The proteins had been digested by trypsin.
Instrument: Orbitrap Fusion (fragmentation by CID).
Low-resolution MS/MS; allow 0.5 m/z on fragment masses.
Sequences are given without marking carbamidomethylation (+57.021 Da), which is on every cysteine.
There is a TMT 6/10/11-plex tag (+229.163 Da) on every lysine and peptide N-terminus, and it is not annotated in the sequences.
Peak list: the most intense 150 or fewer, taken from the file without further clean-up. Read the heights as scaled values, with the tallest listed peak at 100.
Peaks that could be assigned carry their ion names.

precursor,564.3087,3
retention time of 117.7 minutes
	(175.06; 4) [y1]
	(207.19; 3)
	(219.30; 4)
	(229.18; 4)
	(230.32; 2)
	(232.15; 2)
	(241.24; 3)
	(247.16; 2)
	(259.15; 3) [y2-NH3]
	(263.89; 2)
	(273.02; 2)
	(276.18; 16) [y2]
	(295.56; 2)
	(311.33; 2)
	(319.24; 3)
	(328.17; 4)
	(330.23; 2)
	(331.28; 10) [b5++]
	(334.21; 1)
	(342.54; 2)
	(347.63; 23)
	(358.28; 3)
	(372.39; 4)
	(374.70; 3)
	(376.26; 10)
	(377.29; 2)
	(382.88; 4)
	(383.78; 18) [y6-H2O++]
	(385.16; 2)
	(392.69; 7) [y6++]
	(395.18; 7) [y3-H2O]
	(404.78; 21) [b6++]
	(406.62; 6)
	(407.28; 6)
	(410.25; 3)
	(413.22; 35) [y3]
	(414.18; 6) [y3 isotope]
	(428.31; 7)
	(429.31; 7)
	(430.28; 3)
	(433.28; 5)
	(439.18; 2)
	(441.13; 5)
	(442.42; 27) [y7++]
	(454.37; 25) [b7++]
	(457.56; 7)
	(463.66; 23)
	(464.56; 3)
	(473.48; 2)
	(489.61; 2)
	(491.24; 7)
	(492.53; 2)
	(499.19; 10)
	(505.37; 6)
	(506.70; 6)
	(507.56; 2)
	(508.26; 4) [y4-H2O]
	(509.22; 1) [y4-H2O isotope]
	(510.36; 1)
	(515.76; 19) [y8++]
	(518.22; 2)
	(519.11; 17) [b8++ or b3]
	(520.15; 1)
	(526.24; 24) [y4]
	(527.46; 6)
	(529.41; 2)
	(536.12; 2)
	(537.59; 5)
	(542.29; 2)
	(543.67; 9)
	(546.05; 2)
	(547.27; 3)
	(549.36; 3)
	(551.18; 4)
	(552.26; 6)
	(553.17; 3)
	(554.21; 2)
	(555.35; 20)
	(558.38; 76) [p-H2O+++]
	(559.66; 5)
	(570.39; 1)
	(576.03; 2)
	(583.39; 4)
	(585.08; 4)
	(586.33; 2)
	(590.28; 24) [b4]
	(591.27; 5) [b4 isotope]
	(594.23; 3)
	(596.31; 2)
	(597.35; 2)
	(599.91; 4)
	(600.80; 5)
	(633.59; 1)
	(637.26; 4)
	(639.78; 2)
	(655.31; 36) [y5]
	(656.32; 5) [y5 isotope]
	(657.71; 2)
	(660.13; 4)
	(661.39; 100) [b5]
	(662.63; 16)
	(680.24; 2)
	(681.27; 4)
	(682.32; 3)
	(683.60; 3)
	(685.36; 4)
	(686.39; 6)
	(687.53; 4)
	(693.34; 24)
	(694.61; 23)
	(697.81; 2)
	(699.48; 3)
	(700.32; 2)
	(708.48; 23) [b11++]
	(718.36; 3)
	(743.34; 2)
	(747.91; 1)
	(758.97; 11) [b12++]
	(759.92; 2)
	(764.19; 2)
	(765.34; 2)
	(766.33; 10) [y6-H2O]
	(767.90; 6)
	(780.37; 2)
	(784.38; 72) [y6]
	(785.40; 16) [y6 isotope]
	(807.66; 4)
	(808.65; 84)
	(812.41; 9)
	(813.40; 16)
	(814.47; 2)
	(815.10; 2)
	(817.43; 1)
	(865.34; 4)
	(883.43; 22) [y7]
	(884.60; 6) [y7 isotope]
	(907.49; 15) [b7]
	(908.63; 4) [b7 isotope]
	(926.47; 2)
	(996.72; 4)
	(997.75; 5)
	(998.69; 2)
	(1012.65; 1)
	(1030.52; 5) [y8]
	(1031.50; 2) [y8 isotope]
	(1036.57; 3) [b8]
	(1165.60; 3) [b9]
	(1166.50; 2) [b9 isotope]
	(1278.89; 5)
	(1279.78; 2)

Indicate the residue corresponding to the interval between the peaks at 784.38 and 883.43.
A gap of 99.05 fits valine (V), residue mass 99.07.

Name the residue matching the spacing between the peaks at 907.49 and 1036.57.
With a residue mass of 129.04, glutamate (E) matches the gap of 129.08.

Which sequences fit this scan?
AAFAAFVEELHTR (99%)